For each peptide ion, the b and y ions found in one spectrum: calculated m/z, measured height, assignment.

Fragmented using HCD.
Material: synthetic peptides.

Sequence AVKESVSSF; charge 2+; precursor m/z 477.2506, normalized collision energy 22
m/z = 166.086; int = 1000; id = y1 | m/z = 171.113; int = 340; id = b2 | m/z = 253.118; int = 790; id = y2
m/z = 299.208; int = 30; id = b3 | m/z = 340.150; int = 290; id = y3 | m/z = 351.195; int = 30; id = b7²⁺
m/z = 394.711; int = 50; id = b8²⁺ | m/z = 428.250; int = 50; id = b4 | m/z = 439.219; int = 40; id = y4
m/z = 441.732; int = 30; id = y8²⁺ | m/z = 515.282; int = 90; id = b5 | m/z = 526.251; int = 20; id = y5
m/z = 614.351; int = 350; id = b6 | m/z = 655.293; int = 50; id = y6 | m/z = 701.383; int = 370; id = b7
m/z = 783.388; int = 750; id = y7 | m/z = 788.415; int = 390; id = b8 | m/z = 882.457; int = 30; id = y8

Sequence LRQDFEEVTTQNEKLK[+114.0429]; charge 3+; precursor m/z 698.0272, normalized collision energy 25
m/z = 261.156; int = 410; id = y1 | m/z = 374.240; int = 160; id = y2 | m/z = 395.198; int = 70; id = b6²⁺
m/z = 437.243; int = 130; id = y6²⁺ | m/z = 459.719; int = 360; id = b7²⁺ | m/z = 487.767; int = 250; id = y7²⁺
m/z = 502.335; int = 210; id = y3 | m/z = 509.254; int = 280; id = b8²⁺ | m/z = 513.278; int = 30; id = b4
m/z = 538.291; int = 310; id = y8²⁺ | m/z = 559.777; int = 460; id = b9²⁺ | m/z = 587.825; int = 50; id = y9²⁺
m/z = 610.301; int = 50; id = b10²⁺ | m/z = 631.377; int = 280; id = y4 | m/z = 660.346; int = 440; id = b5
m/z = 674.331; int = 70; id = b11²⁺ | m/z = 731.352; int = 80; id = b12²⁺ | m/z = 745.420; int = 760; id = y5
m/z = 789.389; int = 240; id = b6 | m/z = 790.402; int = 70; id = y12²⁺ | m/z = 795.873; int = 80; id = b13²⁺
m/z = 859.921; int = 110; id = b14²⁺ | m/z = 873.479; int = 420; id = y6 | m/z = 916.463; int = 390; id = b15²⁺
m/z = 918.432; int = 1000; id = b7 | m/z = 974.527; int = 550; id = y7 | m/z = 989.995; int = 90; id = y15²⁺
m/z = 1017.500; int = 830; id = b8 | m/z = 1075.574; int = 510; id = y8 | m/z = 1118.548; int = 310; id = b9
m/z = 1174.643; int = 40; id = y9 | m/z = 1219.595; int = 110; id = b10

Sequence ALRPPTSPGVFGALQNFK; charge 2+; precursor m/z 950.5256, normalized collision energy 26
m/z = 294.181; int = 250; id = y2 | m/z = 341.230; int = 1000; id = b3 | m/z = 408.224; int = 500; id = y3
m/z = 723.415; int = 250; id = b7 | m/z = 877.489; int = 500; id = b9 | m/z = 924.494; int = 250; id = y8
m/z = 976.557; int = 250; id = b10 | m/z = 1251.684; int = 250; id = b13 | m/z = 1364.769; int = 250; id = b14
m/z = 1492.827; int = 250; id = b15 | m/z = 1559.822; int = 250; id = y15

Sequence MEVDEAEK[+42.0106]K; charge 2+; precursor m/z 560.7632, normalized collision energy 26
m/z = 147.113; int = 40; id = y1 | m/z = 261.090; int = 830; id = b2 | m/z = 317.218; int = 120; id = y2
m/z = 360.159; int = 100; id = b3 | m/z = 430.722; int = 70; id = y7²⁺ | m/z = 446.261; int = 60; id = y3
m/z = 475.186; int = 50; id = b4 | m/z = 495.243; int = 20; id = y8²⁺ | m/z = 517.298; int = 150; id = y4
m/z = 604.228; int = 20; id = b5 | m/z = 646.341; int = 180; id = y5 | m/z = 675.265; int = 10; id = b6
m/z = 761.368; int = 560; id = y6 | m/z = 860.436; int = 1000; id = y7 | m/z = 974.414; int = 10; id = b8
m/z = 989.479; int = 260; id = y8

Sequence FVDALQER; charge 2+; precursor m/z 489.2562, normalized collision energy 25
m/z = 175.119; int = 20; id = y1 | m/z = 247.144; int = 200; id = b2 | m/z = 304.162; int = 20; id = y2
m/z = 362.171; int = 70; id = b3 | m/z = 415.722; int = 10; id = y7²⁺ | m/z = 432.220; int = 70; id = y3
m/z = 433.208; int = 20; id = b4 | m/z = 545.304; int = 90; id = y4 | m/z = 546.292; int = 20; id = b5
m/z = 616.341; int = 130; id = y5 | m/z = 731.368; int = 1000; id = y6 | m/z = 830.437; int = 80; id = y7

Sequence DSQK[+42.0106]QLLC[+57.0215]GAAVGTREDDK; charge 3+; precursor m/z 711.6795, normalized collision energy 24
m/z = 147.113; int = 90; id = y1 | m/z = 262.140; int = 130; id = y2 | m/z = 331.125; int = 40; id = b3
m/z = 410.693; int = 40; id = y7²⁺ | m/z = 495.746; int = 30; id = y9²⁺ | m/z = 501.230; int = 230; id = b4
m/z = 559.775; int = 170; id = y11²⁺ | m/z = 629.289; int = 100; id = b5 | m/z = 639.791; int = 390; id = y12²⁺
m/z = 696.333; int = 610; id = y13²⁺ | m/z = 742.373; int = 130; id = b6 | m/z = 752.875; int = 550; id = y14²⁺
m/z = 816.904; int = 1000; id = y15²⁺ | m/z = 820.380; int = 40; id = y7 | m/z = 901.957; int = 760; id = y16²⁺
m/z = 965.986; int = 50; id = y17²⁺ | m/z = 990.485; int = 30; id = y9 | m/z = 1015.488; int = 40; id = b8

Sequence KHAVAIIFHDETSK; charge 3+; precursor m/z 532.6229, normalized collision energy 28
m/z = 147.113; int = 146; id = y1 | m/z = 234.145; int = 36; id = y2 | m/z = 266.161; int = 146; id = b2
m/z = 310.698; int = 36; id = b6²⁺ | m/z = 335.193; int = 73; id = y3 | m/z = 337.198; int = 36; id = b3
m/z = 358.664; int = 218; id = y6²⁺ | m/z = 367.240; int = 36; id = b7²⁺ | m/z = 432.198; int = 255; id = y7²⁺
m/z = 436.267; int = 36; id = b4 | m/z = 464.235; int = 91; id = y4 | m/z = 488.740; int = 109; id = y8²⁺
m/z = 507.304; int = 73; id = b5 | m/z = 509.303; int = 36; id = b9²⁺ | m/z = 545.282; int = 73; id = y9²⁺
m/z = 566.817; int = 36; id = b10²⁺ | m/z = 579.262; int = 236; id = y5 | m/z = 580.801; int = 146; id = y10²⁺
m/z = 620.388; int = 255; id = b6 | m/z = 630.335; int = 164; id = y11²⁺ | m/z = 631.338; int = 91; id = b11²⁺
m/z = 665.854; int = 655; id = y12²⁺ | m/z = 681.862; int = 55; id = b12²⁺ | m/z = 716.321; int = 418; id = y6
m/z = 725.378; int = 127; id = b13²⁺ | m/z = 733.472; int = 127; id = b7 | m/z = 734.383; int = 1000; id = y13²⁺
m/z = 863.389; int = 437; id = y7 | m/z = 880.540; int = 55; id = b8 | m/z = 976.473; int = 164; id = y8
m/z = 1089.557; int = 55; id = y9 | m/z = 1160.595; int = 91; id = y10 | m/z = 1259.663; int = 55; id = y11

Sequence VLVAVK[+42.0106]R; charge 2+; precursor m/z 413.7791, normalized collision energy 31
m/z = 175.119; int = 90; id = y1 | m/z = 213.160; int = 320; id = b2 | m/z = 312.228; int = 20; id = b3
m/z = 345.224; int = 40; id = y2 | m/z = 383.265; int = 10; id = b4 | m/z = 444.293; int = 150; id = y3
m/z = 515.330; int = 560; id = y4 | m/z = 614.398; int = 1000; id = y5 | m/z = 727.482; int = 140; id = y6

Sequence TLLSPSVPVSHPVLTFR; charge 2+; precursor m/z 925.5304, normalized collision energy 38
m/z = 175.119; int = 350; id = y1 | m/z = 215.139; int = 750; id = b2 | m/z = 328.223; int = 100; id = b3
m/z = 415.255; int = 30; id = b4 | m/z = 536.319; int = 50; id = y4 | m/z = 576.830; int = 170; id = y10²⁺
m/z = 732.440; int = 500; id = y6 | m/z = 869.499; int = 120; id = y7 | m/z = 956.531; int = 180; id = y8
m/z = 1152.652; int = 1000; id = y10 | m/z = 1338.753; int = 40; id = y12 | m/z = 1435.806; int = 260; id = y13
m/z = 1522.838; int = 30; id = y14

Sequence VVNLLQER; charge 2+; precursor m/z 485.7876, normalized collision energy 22
m/z = 175.119; int = 20; id = y1 | m/z = 199.144; int = 520; id = b2 | m/z = 304.162; int = 50; id = y2
m/z = 313.187; int = 240; id = b3 | m/z = 386.719; int = 130; id = y6²⁺ | m/z = 426.271; int = 110; id = b4
m/z = 432.220; int = 210; id = y3 | m/z = 436.253; int = 90; id = y7²⁺ | m/z = 539.355; int = 40; id = b5
m/z = 545.304; int = 390; id = y4 | m/z = 658.388; int = 160; id = y5 | m/z = 772.431; int = 1000; id = y6
m/z = 871.500; int = 60; id = y7

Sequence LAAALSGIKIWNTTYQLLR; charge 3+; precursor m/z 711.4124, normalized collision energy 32
m/z = 175.119; int = 210; id = y1 | m/z = 185.128; int = 930; id = b2 | m/z = 256.166; int = 760; id = b3
m/z = 288.203; int = 90; id = y2 | m/z = 327.203; int = 400; id = b4 | m/z = 401.287; int = 150; id = y3
m/z = 440.287; int = 60; id = b5 | m/z = 529.346; int = 200; id = y4 | m/z = 584.340; int = 100; id = b7
m/z = 692.409; int = 320; id = y5 | m/z = 718.406; int = 320; id = y11²⁺ | m/z = 793.457; int = 230; id = y6
m/z = 803.459; int = 200; id = y13²⁺ | m/z = 846.975; int = 490; id = y14²⁺ | m/z = 894.504; int = 420; id = y7
m/z = 903.517; int = 380; id = y15²⁺ | m/z = 938.603; int = 60; id = b10 | m/z = 939.036; int = 230; id = y16²⁺
m/z = 974.554; int = 630; id = y17²⁺ | m/z = 1008.547; int = 590; id = y8 | m/z = 1010.073; int = 220; id = y18²⁺
m/z = 1194.627; int = 1000; id = y9 | m/z = 1307.711; int = 610; id = y10 | m/z = 1435.806; int = 240; id = y11

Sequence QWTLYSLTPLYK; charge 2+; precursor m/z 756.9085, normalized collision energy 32
m/z = 147.113; int = 90; id = y1 | m/z = 310.176; int = 320; id = y2 | m/z = 315.145; int = 170; id = b2
m/z = 416.193; int = 110; id = b3 | m/z = 423.260; int = 40; id = y3 | m/z = 520.313; int = 1000; id = y4
m/z = 529.277; int = 20; id = b4 | m/z = 621.361; int = 210; id = y5 | m/z = 734.445; int = 100; id = y6
m/z = 821.477; int = 400; id = y7 | m/z = 984.540; int = 400; id = y8 | m/z = 1097.624; int = 130; id = y9
m/z = 1198.672; int = 220; id = y10 | m/z = 1384.751; int = 10; id = y11